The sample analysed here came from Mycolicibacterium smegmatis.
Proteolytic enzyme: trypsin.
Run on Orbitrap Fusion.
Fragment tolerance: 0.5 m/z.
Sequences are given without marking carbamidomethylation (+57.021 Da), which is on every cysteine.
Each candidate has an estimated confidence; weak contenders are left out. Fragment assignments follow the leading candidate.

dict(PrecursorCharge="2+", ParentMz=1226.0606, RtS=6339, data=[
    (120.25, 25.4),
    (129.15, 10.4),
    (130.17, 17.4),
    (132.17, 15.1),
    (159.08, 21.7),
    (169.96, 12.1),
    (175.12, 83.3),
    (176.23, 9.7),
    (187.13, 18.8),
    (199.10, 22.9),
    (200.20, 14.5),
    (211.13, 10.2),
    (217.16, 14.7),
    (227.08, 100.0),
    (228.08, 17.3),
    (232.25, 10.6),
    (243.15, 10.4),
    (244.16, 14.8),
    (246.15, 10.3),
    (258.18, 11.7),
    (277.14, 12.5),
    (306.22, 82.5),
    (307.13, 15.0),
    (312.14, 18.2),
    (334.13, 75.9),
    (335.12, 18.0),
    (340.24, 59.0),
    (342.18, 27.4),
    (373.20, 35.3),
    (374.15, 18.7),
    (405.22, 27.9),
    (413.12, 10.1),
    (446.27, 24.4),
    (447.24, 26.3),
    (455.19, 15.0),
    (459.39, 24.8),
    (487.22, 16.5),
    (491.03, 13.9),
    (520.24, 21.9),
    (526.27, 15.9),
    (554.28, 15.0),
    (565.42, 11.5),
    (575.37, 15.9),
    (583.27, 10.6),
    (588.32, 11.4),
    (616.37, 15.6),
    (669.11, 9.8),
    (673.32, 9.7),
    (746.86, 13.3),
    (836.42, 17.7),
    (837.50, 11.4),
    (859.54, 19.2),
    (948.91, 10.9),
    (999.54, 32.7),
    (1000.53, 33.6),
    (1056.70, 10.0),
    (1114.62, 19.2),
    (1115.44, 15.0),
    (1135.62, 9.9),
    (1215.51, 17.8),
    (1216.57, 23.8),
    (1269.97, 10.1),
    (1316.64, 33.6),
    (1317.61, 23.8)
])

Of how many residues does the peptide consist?
It contains 20 residues.

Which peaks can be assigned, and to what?
W immonium = 159.08, y1 = 175.12, y2 = 246.15, a2 = 306.22, b2 = 334.13, b3 = 405.22, y4 = 446.27, b4 = 520.24, y5 = 575.37, y7 = 836.42, y7 isotope = 837.50, b7 = 859.54, y8 = 999.54, y9 = 1114.62, y9 isotope = 1115.44, b9 = 1135.62, y10 = 1215.51, y11 = 1316.64, y11 isotope = 1317.61

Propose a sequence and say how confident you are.
  FWADPEIFETTDYNFETVAR | high

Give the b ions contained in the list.
b2, b3, b4, b7 and b9.

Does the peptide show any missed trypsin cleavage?
There are none.

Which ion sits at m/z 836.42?
Ion y7 is the peak at m/z 836.42: the last 7 residues (NFETVAR), charge 1+.